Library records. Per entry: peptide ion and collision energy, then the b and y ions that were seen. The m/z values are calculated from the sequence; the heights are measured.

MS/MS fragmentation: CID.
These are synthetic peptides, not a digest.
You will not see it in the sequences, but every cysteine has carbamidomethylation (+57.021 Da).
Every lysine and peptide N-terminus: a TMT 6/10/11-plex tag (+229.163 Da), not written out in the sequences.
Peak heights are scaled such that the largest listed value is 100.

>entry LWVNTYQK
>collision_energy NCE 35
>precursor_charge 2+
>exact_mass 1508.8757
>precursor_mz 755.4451
* 343.254,60% b1
* 376.276,29% y1
* 504.334,27% y2
* 529.334,74% b2
* 628.402,53% b3
* 667.398,35% y3
* 742.445,24% b4
* 768.445,25% y4
* 843.493,22% b5
* 882.488,100% y5
* 981.557,70% y6
* 1006.556,16% b6
* 1134.615,23% b7
* 1167.636,98% y7

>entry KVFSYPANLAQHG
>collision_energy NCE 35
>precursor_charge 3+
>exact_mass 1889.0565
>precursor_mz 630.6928
* 213.098,12% y2
* 294.218,2% b1++
* 341.157,2% y3
* 343.752,4% b2++
* 404.209,2% y8++
* 412.194,2% y4
* 417.286,8% b3++
* 460.802,6% b4++
* 525.278,1% y5
* 529.257,6% y10++
* 542.334,19% b5++
* 587.428,3% b1
* 590.860,22% b6++
* 683.400,44% b8++
* 686.497,2% b2
* 739.942,68% b9++
* 775.461,38% b10++
* 807.411,7% y8
* 833.565,2% b3
* 839.490,100% b11++
* 920.597,2% b4
* 970.474,1% y9
* 1057.506,2% y10
* 1083.660,9% b5
* 1251.750,1% b7

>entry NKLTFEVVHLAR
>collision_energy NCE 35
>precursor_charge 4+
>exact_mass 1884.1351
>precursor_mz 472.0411
* 175.119,5% y1
* 246.156,9% y2
* 248.653,40% y4++
* 298.187,11% y5++
* 324.187,2% y8+++
* 347.722,8% y6++
* 351.239,5% b2++
* 359.240,37% y3
* 407.781,9% b3++
* 458.305,24% b4++
* 496.299,68% y4
* 509.641,25% b9+++
* 514.650,1% y11+++
* 531.839,14% b5++
* 547.336,2% b10+++
* 571.015,3% b11+++
* 595.367,20% y5
* 596.361,100% b6++
* 645.895,75% b7++
* 694.436,8% y6
* 695.429,62% b8++
* 763.958,1% b9++
* 823.478,1% y7

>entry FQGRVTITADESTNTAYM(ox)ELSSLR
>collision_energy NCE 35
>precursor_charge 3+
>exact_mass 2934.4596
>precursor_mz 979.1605
* 462.267,6% y4
* 575.351,12% y5
* 659.869,100% b10++
* 704.394,6% y6
* 724.391,24% b11++
* 767.907,6% b12++
* 809.375,12% y14++
* 818.431,12% b13++
* 851.429,6% y7
* 875.452,24% b14++
* 918.536,6% b6
* 925.976,35% b15++
* 952.931,47% y17++
* 961.495,35% b16++
* 1014.492,18% y8
* 1043.026,18% b17++
* 1085.530,12% y9
* 1116.544,6% b18++
* 1181.065,12% b19++
* 1186.577,12% y10
* 1187.581,6% y21++
* 1237.607,12% b20++
* 1300.620,6% y11
* 1381.181,12% b23++
* 1488.700,6% y13
* 1617.742,12% y14

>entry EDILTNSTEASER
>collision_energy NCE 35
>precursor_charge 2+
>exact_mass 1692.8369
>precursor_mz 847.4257
* 304.162,6% y2
* 359.213,2% b1
* 391.194,6% y3
* 447.202,14% y8++
* 462.231,100% y4
* 474.240,6% b2
* 497.725,1% y9++
* 554.267,2% y10++
* 587.324,5% b3
* 591.273,14% y5
* 668.323,7% y12++
* 692.321,38% y6
* 700.408,5% b4
* 779.353,12% y7
* 801.456,11% b5
* 915.498,1% b6
* 1002.531,56% b7
* 1103.578,29% b8
* 1220.612,2% y11
* 1232.621,100% b9
* 1303.658,43% b10
* 1335.639,3% y12
* 1390.690,16% b11
* 1519.733,64% b12

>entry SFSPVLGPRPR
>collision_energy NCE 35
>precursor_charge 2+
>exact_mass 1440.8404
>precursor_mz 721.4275
* 272.172,19% y2
* 317.202,22% b1
* 348.219,3% y6++
* 428.273,11% y3
* 446.280,12% y8++
* 464.271,44% b2
* 489.796,23% y9++
* 525.326,15% y4
* 551.303,90% b3
* 563.330,25% y10++
* 582.347,34% y5
* 585.845,75% b9++
* 634.372,100% b10++
* 648.355,23% b4
* 695.431,53% y6
* 747.424,74% b5
* 794.500,3% y7
* 860.508,88% b6
* 891.552,60% y8
* 917.529,41% b7
* 978.584,33% y9
* 1014.582,10% b8
* 1125.653,19% y10
* 1170.683,42% b9
* 1267.736,32% b10

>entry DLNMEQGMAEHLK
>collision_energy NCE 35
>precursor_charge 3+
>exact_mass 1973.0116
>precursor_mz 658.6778
* 313.713,5% y3++
* 345.197,8% b1
* 376.276,28% y1
* 378.234,1% y4++
* 413.753,3% y5++
* 458.281,6% b2
* 479.273,2% y6++
* 489.360,21% y2
* 507.784,3% y7++
* 571.813,2% y8++
* 572.324,16% b3
* 626.419,19% y3
* 636.334,100% y9++
* 701.855,63% y10++
* 703.365,14% b4
* 743.337,16% b11++
* 755.461,7% y4
* 758.876,5% y11++
* 799.879,11% b12++
* 815.418,13% y12++
* 826.498,12% y5
* 832.407,7% b5
* 957.539,1% y6
* 960.466,4% b6
* 1014.560,2% y7
* 1017.487,7% b7
* 1148.528,3% b8
* 1219.565,2% b9
* 1271.661,4% y9
* 1348.607,6% b10

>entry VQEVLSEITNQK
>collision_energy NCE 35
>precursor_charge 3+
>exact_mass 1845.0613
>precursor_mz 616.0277
* 252.671,2% y2++
* 309.692,7% y3++
* 329.239,4% b1
* 360.216,15% y4++
* 376.276,100% y1
* 416.758,9% y5++
* 457.297,5% b2
* 481.279,3% y6++
* 504.334,61% y2
* 524.795,3% y7++
* 581.337,8% y8++
* 586.340,12% b3
* 618.377,1% y3
* 685.408,38% b4
* 719.425,61% y4
* 798.492,49% b5
* 832.509,8% y5
* 885.524,16% b6
* 1014.567,63% b7
* 1048.584,1% y7
* 1127.651,18% b8
* 1228.699,3% b9

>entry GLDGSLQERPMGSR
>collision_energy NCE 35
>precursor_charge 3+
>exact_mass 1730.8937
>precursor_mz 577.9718
* 175.119,3% y1
* 274.136,2% y5++
* 287.192,3% b1
* 319.172,3% y3
* 352.187,14% y6++
* 400.276,4% b2
* 416.708,5% y7++
* 450.213,4% y4
* 480.738,1% y8++
* 515.303,56% b3
* 537.280,3% y9++
* 547.266,37% y5
* 593.325,14% b9++
* 609.306,100% y11++
* 641.851,9% b10++
* 659.356,21% b5
* 666.820,5% y12++
* 703.367,2% y6
* 707.372,6% b11++
* 723.362,3% y13++
* 735.882,5% b12++
* 772.440,16% b6
* 779.398,19% b13++
* 900.499,7% b7
* 1029.541,7% b8